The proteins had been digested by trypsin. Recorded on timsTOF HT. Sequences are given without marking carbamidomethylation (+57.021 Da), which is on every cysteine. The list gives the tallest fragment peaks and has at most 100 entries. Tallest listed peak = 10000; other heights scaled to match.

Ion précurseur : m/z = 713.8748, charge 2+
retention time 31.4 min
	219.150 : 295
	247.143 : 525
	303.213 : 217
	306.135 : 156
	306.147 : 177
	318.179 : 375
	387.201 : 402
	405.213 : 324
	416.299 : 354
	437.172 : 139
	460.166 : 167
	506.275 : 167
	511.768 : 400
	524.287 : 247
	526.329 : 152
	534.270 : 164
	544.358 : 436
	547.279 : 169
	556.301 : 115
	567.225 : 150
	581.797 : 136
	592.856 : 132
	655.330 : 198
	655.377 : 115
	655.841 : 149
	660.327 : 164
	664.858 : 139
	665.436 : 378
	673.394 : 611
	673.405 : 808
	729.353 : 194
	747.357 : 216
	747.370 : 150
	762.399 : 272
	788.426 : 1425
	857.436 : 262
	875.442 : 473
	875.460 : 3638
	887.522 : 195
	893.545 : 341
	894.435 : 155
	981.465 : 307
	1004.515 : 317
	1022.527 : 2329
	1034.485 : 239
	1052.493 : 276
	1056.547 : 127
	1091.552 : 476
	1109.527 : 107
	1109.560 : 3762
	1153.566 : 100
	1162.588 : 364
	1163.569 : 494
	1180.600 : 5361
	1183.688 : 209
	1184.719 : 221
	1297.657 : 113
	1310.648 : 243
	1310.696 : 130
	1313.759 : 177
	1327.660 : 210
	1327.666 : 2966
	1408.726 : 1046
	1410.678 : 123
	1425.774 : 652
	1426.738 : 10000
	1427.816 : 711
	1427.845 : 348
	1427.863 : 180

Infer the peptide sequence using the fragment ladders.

Precursor (2+) at m/z 713.8748: neutral mass 1425.735 Da.

y series, C-terminal residue first, counted from water plus a proton (19.018):
y2 303.213: +284.195 = perhaps K + R (order unknown)
y3 416.299: +113.086 = L/I
y4 544.358: +128.059 = Q
y5 673.394: +129.036 = E
y6 788.426: +115.032 = D
y7 875.460: +87.034 = S
y8 1022.527: +147.067 = F
y9 1109.560: +87.033 = S
y10 1180.600: +71.040 = A
y11 1327.666: +147.066 = F
Step from the final y ion to the whole peptide (MH+): 99.08 = V

b ladder from the N-terminus, baseline proton = 1.007:
b2 247.143: +246.136 = perhaps F + V (order unknown)
b3 318.179: +71.036 = A
b4 405.213: +87.034 = S

Putting the steps together: VFASFSDEQL[284.195 Da]. This is not a full sequence. Read L as L or I.

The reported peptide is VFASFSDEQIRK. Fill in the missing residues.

Gap 284.195 -> RK (284.196)
Peptide mass: 1425.725 Da (calculated).

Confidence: high, 99%
Peaks accounted for: 303.213 y2, 416.299 y3, 544.358 y4, 673.394 y5, 788.426 y6, 875.460 y7, 1022.527 y8, 511.768 y8++, 1109.560 y9, 1180.600 y10, 1327.666 y11, 247.143 b2, 318.179 b3, 405.213 b4, 1004.515 y8-H2O, 1091.552 y9-H2O, 1162.588 y10-H2O, 1163.569 y10-NH3, 581.797 y10-H2O++, 1310.648 y11-NH3, 655.330 y11-H2O++, 387.201 b4-H2O, 534.270 b5-H2O, 219.150 a2, 1426.738 precursor, 306.147 int FAS, 460.166 int SDEQ